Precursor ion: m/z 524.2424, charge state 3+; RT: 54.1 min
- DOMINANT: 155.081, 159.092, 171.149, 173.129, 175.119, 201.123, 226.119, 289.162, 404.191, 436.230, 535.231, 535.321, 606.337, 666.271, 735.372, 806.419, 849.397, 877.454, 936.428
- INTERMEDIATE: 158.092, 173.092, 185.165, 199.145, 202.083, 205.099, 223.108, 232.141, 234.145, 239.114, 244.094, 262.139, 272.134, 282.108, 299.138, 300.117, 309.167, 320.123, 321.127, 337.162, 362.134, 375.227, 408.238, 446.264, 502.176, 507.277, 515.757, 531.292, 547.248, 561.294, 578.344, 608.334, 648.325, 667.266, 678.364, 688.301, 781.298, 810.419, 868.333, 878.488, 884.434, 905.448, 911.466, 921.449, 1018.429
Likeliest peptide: AGAHVVAPSDMMDNR - secure, 99%
Mods: none
Monoisotopic mass: 1569.7028 Da
Intensity explained: 38%
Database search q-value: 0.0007
Neutral mass: 1569.705 Da
Residues the ladder does not order: A1-H4, V6-A7
Identified fragments: 289.162 -> y2, 606.337 -> b7, 175.119 -> y1, 436.230 -> b5, 877.454 -> a10, 535.231 -> y4, 666.271 -> y5, 404.191 -> y3, 408.238 -> a5, 868.333 -> y7, 337.162 -> b4, 781.298 -> y6, 282.108 -> PSD-H2O internal, 272.134 -> y2-NH3, 300.117 -> PSD internal, 309.167 -> a4, 905.448 -> b10, 578.344 -> a7, 158.092 -> y1-NH3

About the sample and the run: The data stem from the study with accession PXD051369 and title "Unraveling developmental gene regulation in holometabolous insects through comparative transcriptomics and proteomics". Material from Bombyx mori was analysed. Experimental condition: material: whole animal; time: egg, freshly laid (white); stage: egg. Proteins were digested with trypsin. Instrument = Orbitrap Exploris 480; fragmentation = HCD.